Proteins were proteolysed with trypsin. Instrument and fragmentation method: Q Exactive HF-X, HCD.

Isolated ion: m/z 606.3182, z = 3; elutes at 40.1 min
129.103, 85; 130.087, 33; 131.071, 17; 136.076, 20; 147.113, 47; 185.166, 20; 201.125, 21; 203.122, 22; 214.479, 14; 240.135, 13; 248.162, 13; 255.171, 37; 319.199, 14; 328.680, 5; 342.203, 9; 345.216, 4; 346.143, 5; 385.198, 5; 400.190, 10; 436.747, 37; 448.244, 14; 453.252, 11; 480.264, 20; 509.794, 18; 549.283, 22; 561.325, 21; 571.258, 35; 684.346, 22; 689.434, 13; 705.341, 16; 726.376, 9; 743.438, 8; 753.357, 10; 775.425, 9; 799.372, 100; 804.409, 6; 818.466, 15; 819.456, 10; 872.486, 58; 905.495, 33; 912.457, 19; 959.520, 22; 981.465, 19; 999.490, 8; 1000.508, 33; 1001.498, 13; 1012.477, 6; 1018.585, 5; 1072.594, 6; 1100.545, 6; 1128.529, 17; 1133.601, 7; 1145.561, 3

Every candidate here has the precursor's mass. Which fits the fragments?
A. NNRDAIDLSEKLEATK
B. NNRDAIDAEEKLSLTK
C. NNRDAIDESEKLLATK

A. Ion types: b and y; matched: 20 for A, 10 for B and 11 for C.

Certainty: 99%
Fragment ions: 799.37: b7; 129.10: y1-18; 147.11: y1; 571.26: b5; 130.09: y1-17; 905.50: y8; 684.35: b6; 201.13: internal LS; 561.33: y5; 912.46: b8; 509.79: y9(2+); 1128.53: b10; 818.47: y7; 319.20: y3; 448.24: y4; 248.16: y2; 453.25: y8(2+); 400.19: b7(2+); 342.20: internal IDL; 999.49: b9; 1133.60: y10; 1100.55: a10; 385.20: b3; 1018.59: y9; 345.22: y6(2+)